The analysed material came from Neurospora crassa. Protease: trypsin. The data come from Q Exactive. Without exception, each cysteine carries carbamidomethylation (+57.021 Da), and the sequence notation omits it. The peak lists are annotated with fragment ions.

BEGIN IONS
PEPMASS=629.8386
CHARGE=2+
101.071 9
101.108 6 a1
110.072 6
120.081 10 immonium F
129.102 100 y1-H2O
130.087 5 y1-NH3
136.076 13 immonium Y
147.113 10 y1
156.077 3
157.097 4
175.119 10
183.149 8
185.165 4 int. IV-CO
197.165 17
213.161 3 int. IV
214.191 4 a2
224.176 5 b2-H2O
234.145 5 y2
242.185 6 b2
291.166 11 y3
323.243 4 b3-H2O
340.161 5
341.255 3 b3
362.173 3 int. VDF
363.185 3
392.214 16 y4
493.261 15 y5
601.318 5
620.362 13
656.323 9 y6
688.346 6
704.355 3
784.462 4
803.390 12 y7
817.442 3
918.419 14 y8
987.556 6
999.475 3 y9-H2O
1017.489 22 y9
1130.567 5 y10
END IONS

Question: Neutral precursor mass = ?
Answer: Using (m/z − 1.00728) × 2, the mass is 1257.663 Da.

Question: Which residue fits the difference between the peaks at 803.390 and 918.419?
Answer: It works out to 115.029, which fits aspartate (D) (residue mass 115.027).

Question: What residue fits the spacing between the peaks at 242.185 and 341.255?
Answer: Gap: 99.070 | Match: valine (V) | Residue mass: 99.068

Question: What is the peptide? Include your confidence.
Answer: KIVDFYTTGSK, probability 99%

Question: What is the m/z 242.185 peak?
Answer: m/z: 242.185 | Ion: b2 | Description: the first 2 residues (KI), charge 1+

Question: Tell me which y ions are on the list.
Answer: y1, y2, y3, y4, y5, y6, y7, y8, y9 and y10.

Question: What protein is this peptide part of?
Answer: RNA-binding protein Vip1 (NCU05488, Q7S6V1), residues 191 to 201.

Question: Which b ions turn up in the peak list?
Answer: b2 and b3.